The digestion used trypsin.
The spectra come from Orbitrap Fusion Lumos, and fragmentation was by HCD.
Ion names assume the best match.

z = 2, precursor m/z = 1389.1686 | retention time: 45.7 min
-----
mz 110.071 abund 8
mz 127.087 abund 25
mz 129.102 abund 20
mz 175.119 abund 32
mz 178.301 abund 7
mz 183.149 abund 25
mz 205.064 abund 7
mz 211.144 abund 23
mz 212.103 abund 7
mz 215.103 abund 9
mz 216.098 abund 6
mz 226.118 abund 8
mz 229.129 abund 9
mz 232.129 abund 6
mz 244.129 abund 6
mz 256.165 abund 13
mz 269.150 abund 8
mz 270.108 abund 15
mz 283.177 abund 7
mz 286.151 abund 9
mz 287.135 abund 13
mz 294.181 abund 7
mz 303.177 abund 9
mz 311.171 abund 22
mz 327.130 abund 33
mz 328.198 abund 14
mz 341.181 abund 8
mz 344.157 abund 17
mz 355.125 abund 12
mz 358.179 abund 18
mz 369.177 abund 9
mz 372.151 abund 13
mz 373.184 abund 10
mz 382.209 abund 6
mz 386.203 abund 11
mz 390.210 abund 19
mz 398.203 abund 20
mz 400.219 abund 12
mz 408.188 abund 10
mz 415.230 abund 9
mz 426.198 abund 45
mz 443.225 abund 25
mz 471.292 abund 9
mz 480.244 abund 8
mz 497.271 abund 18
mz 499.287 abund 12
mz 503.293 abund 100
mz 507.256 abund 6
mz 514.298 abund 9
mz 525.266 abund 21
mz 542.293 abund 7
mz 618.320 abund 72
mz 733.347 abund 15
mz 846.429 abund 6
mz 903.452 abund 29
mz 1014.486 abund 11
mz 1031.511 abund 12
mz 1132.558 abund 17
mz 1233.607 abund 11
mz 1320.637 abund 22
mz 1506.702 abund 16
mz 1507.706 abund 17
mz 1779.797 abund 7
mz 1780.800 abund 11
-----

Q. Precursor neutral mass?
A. Mass (neutral) 2776.323 Da, computed as (m/z − 1.00728) × 2.

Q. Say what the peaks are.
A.
y1+ +R: 175.119
y2+ +Q: 303.177
y3+ +S: 390.210
y4+ +L: 503.293
y5+ +D: 618.320
y6+ +D: 733.347
y7+ +L: 846.429
y8+ +G: 903.452
y9+ +Q: 1031.511
y10+ +T: 1132.558
y11+ +T: 1233.607
y12+ +S: 1320.637
y14+ +GE: 1506.702
y17+ +GSE: 1779.797
b2+ +VD: 215.103
b3+ +K[+43.0058]: 386.203
b4+ +G: 443.225
b5+ +V: 542.293
y2-NH3+: 286.151
y3-NH3+: 373.184
y9-NH3+: 1014.486
b3-NH3+: 369.177
b4-NH3+: 426.198
b5-NH3+: 525.266
a4+: 415.230
a5+: 514.298
int PL-CO: 183.149
int M[+15.9949]G: 205.064
int PL: 211.144
int SQ: 216.098
int K[+43.0058]G: 229.129
int GVV: 256.165
int DK[+43.0058]: 287.135
int K[+43.0058]GV: 328.198
int DK[+43.0058]G: 344.157
int PLM[+15.9949]: 358.179
int TQGL: 400.219
y14+ iso1: 1507.706
y17+ iso1: 1780.800

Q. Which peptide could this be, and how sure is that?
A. VDK[+43.0058]GVVPLM[+15.9949]GSEGESTTQGLDDLSQR [fairly high]

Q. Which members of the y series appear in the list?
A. y1, y2, y3, y4, y5, y6, y7, y8, y9, y10, y11, y12, y14 and y17.

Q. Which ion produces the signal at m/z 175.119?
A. The signal at m/z 175.119 corresponds to y1+, namely the last residue (R), charge 1+.

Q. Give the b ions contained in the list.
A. b2, b3, b4 and b5.

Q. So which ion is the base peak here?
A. The peak at m/z 503.293 is assigned to y4+, which represents the last 4 residues (LSQR), charge 1+.